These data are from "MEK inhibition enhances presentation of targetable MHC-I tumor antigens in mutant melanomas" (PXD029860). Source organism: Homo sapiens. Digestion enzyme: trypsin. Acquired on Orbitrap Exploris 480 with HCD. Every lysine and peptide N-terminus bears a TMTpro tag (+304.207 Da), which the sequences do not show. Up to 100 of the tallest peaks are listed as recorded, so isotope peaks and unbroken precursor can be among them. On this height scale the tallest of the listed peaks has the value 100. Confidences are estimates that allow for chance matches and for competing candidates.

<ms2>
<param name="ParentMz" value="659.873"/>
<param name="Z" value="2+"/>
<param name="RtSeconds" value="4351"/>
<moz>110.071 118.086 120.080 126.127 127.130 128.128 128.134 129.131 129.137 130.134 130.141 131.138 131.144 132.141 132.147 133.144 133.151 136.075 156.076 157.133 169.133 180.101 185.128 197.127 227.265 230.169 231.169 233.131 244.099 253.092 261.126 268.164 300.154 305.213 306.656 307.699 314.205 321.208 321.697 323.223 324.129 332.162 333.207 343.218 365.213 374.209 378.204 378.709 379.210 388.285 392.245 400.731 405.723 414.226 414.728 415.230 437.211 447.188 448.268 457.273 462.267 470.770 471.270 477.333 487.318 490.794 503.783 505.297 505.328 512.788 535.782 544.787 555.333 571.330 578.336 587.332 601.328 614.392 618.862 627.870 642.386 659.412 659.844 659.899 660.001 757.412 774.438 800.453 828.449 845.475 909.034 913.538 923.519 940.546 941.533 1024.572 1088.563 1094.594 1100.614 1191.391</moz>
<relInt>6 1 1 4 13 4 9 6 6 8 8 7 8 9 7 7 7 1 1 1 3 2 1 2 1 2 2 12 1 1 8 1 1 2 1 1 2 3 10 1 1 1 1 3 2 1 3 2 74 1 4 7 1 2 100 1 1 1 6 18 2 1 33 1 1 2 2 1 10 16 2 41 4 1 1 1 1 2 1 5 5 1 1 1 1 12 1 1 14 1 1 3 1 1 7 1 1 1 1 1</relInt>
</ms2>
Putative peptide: SLHDAIM[Oxidation]IV
Certainty: near certain, 99%
Mods: oxidation on M7
Formula: C52[13C]7H100N12[15N]2O17S
Intensity explained: 81%
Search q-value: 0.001
Protein match: T-complex protein 1 subunit eta (CCT7, Q99832)
Organism: Homo sapiens
Cleavage: one end was not made by the enzyme
Residues the ladder does not order: none
Annotation: [(118.086, "y1"), (231.169, "y2"), (378.204, "y3"), (392.245, "b1"), (505.328, "b2"), (642.386, "b3"), (757.412, "b4"), (379.210, "b4^2+"), (828.449, "b5"), (414.728, "b5^2+"), (941.533, "b6"), (471.270, "b6^2+"), (1088.563, "b7"), (544.787, "b7^2+"), (601.328, "b8^2+"), (314.205, "y3-CH4SO"), (487.318, "b2-H2O"), (405.723, "b5-H2O^2+"), (923.519, "b6-H2O"), (462.267, "b6-H2O^2+"), (1024.572, "b7-CH4SO"), (535.782, "b7-H2O^2+"), (477.333, "a2"), (614.392, "a3"), (800.453, "a5"), (913.538, "a6"), (627.870, "prec-CH4SO^2+"), (157.133, "internal AI-CO"), (185.128, "internal AI"), (233.131, "internal IM[Oxidation]-CO"), (253.092, "internal HD"), (261.126, "internal IM[Oxidation]"), (300.154, "internal DAI"), (324.129, "internal HDA"), (332.162, "internal AIM[Oxidation]"), (374.209, "internal IM[Oxidation]I"), (437.211, "internal LHDA"), (447.188, "internal DAIM[Oxidation]"), (110.071, "Imm-H"), (305.213, "intact tag"), (126.127, "tag reporter"), (127.130, "tag reporter"), (128.128, "tag reporter"), (128.134, "tag reporter"), (129.131, "tag reporter"), (129.137, "tag reporter"), (130.134, "tag reporter"), (130.141, "tag reporter"), (131.138, "tag reporter"), (131.144, "tag reporter"), (132.141, "tag reporter"), (132.147, "tag reporter"), (133.144, "tag reporter"), (133.151, "tag reporter"), (415.230, "b5^2+ 13C")]